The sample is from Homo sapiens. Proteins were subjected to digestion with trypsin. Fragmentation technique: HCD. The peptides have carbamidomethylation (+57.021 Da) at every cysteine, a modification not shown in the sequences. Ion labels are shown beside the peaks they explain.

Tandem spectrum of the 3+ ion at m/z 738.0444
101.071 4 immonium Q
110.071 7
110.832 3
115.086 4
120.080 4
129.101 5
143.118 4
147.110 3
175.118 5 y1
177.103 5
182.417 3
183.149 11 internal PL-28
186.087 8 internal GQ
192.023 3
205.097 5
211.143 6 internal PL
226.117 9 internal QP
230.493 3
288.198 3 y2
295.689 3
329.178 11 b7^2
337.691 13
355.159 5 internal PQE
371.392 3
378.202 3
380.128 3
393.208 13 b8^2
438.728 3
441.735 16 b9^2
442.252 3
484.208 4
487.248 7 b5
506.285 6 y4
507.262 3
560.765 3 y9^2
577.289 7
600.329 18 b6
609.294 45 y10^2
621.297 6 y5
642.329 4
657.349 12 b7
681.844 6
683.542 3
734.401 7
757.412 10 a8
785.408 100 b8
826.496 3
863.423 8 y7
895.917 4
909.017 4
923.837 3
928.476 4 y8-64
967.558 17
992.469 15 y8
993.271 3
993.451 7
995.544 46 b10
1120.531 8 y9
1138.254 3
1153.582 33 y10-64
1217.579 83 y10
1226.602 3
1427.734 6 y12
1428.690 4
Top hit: RAMAGLGQPLPQEELDAM(ox)IR, probability 0.99
Formula: C93H158N28O30S2 | Calculated mass: 2211.1140 Da | Error: -1.2 ppm | Share of listed intensity explained: 75% | Species: Homo sapiens | Measured neutral mass: 2211.111 Da